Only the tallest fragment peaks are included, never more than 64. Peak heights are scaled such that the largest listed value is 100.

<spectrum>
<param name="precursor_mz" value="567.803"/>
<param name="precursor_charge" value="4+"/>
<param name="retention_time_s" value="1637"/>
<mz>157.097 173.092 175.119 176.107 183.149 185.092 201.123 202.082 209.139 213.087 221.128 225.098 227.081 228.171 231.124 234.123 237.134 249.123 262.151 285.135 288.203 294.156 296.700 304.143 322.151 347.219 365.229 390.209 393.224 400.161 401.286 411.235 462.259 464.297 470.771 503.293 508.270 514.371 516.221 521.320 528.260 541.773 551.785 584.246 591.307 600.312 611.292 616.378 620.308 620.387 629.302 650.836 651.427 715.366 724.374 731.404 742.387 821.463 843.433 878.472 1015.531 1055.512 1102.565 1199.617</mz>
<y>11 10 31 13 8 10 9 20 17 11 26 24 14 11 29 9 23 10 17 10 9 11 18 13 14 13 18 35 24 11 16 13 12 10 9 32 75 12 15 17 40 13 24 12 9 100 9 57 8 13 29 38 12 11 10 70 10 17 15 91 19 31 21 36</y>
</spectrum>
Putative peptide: VKHVGVSNFTPSHFDLLQSR (99%)
Calculated monoisotopic mass: 2267.1811 Da; Bond coverage: 17 of 19; Protein match: Aldo/keto reductase (VSAL_II0467, B6ER90); Protein positions: 153-172; Order not fixed by the main ion series: V1-K2, S7-N8
Peak labels: y1 = 175.119, y2 = 262.151, y3 = 390.209, y4 = 503.293, y5 = 616.378, y6 = 731.404, y7 = 878.472, y8 = 1015.531, y8 2+ = 508.270, y9 = 1102.565, y9 2+ = 551.785, y10 = 1199.617, y10 2+ = 600.312, y11 2+ = 650.836, y12 2+ = 724.374, b2 = 228.171, b3 = 365.229, b4 = 464.297, b5 = 521.320, b6 = 620.387, b8 = 821.463, b8 2+ = 411.235, y10-H2O 2+ = 591.307, y12-H2O 2+ = 715.366, b3-H2O = 347.219, int VG = 157.097, int PS = 185.092, int SN = 202.082, int HV-CO = 209.139, int FT-CO = 221.128, int SH = 225.098, int HV = 237.134, int FT = 249.123, int HF = 285.135, int HVG = 294.156, int PSH-H2O = 304.143, int PSH = 322.151, int HVGV = 393.224, int HFD = 400.161, int PSHFD = 584.246

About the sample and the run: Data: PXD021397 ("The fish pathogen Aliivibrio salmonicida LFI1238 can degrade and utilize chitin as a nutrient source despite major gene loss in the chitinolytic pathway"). Source species: Aliivibrio salmonicida LFI1238. The study tests whether the fish pathogen Aliivibrio salmonicida LFI1238 can degrade and use chitin despite gene decay in its chitinolytic pathway. Proteomics was done on cultures grown on beta-chitin as the sole carbon source, split into supernatant, cell pellet and substrate-bound fractions, to detect the chitinase and lytic polysaccharide monooxygenases. Conditions of this sample: strain: LFI1238; medium: minimal medium with 1% beta-chitin as sole carbon source; time: mid-exponential phase. Protease: trypsin. Instrument used: Q Exactive. Fragmentation used: HCD.